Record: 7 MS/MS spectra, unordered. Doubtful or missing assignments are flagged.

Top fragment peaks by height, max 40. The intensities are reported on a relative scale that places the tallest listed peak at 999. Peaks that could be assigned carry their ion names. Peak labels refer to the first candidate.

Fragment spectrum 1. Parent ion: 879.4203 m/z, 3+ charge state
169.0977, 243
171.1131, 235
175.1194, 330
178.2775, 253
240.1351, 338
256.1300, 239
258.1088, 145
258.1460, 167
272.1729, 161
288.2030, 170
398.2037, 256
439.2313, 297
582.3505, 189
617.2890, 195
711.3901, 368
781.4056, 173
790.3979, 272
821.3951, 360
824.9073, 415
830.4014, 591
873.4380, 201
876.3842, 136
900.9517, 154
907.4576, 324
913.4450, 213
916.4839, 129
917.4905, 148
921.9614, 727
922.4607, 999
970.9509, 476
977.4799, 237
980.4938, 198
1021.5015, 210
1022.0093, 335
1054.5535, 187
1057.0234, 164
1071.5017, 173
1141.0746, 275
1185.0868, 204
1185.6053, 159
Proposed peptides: unassigned

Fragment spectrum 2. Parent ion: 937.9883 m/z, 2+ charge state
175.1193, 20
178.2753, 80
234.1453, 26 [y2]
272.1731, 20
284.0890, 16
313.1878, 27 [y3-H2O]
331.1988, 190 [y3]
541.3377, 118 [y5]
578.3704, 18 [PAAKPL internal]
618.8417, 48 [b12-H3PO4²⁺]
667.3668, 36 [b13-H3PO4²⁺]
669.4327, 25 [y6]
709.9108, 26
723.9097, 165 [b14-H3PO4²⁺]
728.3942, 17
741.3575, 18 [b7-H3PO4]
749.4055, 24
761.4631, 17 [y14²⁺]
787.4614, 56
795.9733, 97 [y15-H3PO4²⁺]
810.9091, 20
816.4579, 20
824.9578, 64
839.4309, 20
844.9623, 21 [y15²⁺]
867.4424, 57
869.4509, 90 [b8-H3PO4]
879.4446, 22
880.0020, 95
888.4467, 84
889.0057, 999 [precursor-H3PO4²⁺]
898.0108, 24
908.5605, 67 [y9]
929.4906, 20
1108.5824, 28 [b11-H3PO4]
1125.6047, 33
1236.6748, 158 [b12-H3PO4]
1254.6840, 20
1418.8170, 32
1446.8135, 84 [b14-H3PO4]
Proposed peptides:
- ADS[Phospho]RESLKPAAKPLPSK	0.70
- ADSRES[Phospho]LKPAAKPLPSK	0.25
Localization is not certain.

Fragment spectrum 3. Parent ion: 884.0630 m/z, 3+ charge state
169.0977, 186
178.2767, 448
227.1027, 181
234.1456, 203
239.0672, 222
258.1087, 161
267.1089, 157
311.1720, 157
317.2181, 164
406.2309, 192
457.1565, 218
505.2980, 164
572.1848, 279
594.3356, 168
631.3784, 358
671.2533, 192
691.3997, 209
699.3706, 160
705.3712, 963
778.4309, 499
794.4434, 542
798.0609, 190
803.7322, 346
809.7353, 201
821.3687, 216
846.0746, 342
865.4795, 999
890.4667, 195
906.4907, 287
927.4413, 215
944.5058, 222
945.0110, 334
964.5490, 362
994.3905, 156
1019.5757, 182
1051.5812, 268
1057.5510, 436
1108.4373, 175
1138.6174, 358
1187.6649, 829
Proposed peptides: no confident match

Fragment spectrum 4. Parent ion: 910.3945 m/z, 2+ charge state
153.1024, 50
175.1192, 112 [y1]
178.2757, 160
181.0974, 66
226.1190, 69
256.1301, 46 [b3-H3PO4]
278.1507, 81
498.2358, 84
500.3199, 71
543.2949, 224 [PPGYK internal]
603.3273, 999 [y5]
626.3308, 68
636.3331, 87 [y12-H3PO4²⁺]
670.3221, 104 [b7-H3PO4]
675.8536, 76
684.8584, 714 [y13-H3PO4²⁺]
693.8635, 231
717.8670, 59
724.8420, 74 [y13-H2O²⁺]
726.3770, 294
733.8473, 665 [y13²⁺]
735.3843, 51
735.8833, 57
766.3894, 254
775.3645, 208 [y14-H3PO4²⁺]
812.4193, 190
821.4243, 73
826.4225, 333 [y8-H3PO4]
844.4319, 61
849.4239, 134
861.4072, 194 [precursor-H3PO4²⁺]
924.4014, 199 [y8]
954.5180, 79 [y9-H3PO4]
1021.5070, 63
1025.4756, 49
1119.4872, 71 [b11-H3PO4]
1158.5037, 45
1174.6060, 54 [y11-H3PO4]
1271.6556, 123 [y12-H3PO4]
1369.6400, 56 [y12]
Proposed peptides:
- TAT[Phospho]PPGYKPGS[Phospho]PPSFR	0.70
- T[Phospho]ATPPGYKPGS[Phospho]PPSFR	0.30
Localization is not certain.

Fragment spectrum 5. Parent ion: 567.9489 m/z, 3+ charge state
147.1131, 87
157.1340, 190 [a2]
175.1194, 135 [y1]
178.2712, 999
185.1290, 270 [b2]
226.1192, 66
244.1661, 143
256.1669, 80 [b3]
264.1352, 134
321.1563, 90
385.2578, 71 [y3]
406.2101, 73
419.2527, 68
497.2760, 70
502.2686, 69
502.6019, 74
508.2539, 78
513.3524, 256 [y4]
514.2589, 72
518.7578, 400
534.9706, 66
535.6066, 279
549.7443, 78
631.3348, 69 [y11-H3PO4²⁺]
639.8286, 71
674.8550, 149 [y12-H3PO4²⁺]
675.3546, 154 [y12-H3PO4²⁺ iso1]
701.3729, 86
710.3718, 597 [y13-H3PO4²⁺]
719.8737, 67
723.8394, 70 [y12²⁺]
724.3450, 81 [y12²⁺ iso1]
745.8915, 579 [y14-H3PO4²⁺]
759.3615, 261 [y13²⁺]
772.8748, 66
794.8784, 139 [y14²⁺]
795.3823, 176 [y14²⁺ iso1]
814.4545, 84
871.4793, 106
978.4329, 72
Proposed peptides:
- IAASS[Phospho]SFRSSDKPIR	0.35
- IAASSSFRS[Phospho]SDKPIR	0.20
- IAASSSFRSS[Phospho]DKPIR	0.20
- IAASSS[Phospho]FRSSDKPIR	0.20
Localization is not certain.

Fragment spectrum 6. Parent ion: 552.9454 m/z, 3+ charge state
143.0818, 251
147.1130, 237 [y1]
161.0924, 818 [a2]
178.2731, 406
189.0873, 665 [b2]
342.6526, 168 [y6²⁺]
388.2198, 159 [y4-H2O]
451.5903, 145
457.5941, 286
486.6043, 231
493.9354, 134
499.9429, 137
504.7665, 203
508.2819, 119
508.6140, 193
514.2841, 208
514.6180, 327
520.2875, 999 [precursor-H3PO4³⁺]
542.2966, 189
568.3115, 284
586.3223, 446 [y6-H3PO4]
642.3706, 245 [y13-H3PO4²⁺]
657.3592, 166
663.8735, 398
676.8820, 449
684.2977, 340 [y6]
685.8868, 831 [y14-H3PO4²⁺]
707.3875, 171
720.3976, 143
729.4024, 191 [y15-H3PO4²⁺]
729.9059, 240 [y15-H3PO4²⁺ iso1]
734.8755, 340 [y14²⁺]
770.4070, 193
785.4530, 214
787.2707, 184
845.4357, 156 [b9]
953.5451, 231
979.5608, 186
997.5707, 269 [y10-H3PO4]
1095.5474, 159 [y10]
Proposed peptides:
- TSSGTKPSVKPT[Phospho]SATK	0.55
- TSSGTKPSVKPTSAT[Phospho]K	0.25
- TSSGTKPSVKPTS[Phospho]ATK	0.05
Localization is not certain.

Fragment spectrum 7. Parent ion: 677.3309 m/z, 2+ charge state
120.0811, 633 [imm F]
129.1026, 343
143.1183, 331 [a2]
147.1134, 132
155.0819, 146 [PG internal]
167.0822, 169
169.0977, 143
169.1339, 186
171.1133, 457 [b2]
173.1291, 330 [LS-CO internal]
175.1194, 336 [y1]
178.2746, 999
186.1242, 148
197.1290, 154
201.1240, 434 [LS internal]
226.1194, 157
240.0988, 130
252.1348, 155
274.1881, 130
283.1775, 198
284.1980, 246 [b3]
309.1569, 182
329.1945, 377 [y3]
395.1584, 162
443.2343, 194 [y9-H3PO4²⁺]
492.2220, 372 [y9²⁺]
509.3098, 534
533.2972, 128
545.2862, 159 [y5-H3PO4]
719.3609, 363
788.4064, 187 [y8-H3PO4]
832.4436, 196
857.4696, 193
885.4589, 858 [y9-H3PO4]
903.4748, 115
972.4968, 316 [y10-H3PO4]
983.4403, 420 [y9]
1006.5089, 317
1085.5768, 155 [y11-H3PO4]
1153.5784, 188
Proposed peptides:
- AVLSPGSVFS[Phospho]PGR	0.95
Mods: phosphorylation on S10 | Elemental formula: C57H93N16O20P | Theoretical neutral mass: 1352.6490 Da | Mass error: -1.3 ppm | Share of listed intensity explained: 52% | Backbone bonds with an ion: 5 of 12

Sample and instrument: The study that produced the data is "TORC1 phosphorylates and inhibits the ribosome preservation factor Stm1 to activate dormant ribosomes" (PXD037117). Species in the dataset: Saccharomyces cerevisiae and Homo sapiens. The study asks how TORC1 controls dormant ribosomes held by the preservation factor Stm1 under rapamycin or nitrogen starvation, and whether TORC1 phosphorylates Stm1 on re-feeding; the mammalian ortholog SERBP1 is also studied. The measurements were made on Orbitrap Fusion Lumos.